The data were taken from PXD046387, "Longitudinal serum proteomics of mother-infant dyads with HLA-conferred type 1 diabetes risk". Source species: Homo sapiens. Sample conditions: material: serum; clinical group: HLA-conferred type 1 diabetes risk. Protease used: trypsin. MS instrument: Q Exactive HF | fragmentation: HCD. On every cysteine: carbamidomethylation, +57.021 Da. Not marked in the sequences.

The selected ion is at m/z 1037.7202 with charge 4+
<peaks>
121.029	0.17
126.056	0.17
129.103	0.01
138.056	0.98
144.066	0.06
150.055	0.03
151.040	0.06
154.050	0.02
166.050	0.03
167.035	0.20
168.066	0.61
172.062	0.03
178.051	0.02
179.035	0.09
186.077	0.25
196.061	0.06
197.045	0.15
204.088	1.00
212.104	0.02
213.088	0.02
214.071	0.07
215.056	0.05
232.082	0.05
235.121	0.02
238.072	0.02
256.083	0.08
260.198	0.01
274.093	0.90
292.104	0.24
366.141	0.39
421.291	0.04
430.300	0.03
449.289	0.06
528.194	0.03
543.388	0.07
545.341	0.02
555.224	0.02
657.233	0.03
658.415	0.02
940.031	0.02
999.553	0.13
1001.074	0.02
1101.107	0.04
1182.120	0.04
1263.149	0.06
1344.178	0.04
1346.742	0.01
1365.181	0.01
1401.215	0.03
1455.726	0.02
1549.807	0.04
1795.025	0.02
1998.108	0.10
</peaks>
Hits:
#1 VVLHPNYSQVDIGLIK carrying about 2353 Da of N-glycan of unsettled composition [0.90]
Fragment matches: y1-H2O (129.103), HexNAc fragment (138.056), HexNAc fragment (144.066), HexNAc-2H2O (168.066), HexNAc-H2O (186.077), HexNAc (204.088), int(PN) (212.104), int(HP) (235.121), y2 (260.198), HexHexNAc (366.141), a4 (421.291), y4 (430.300), b4 (449.289), Hex2HexNAc (528.194), y5 (543.388), y6 (658.415), Y1++ (999.553), Y3++ (1182.120), Y4++ (1263.149), Y5++ (1344.178), y12 (1346.742), Y0 (1795.025), Y1 (1998.108)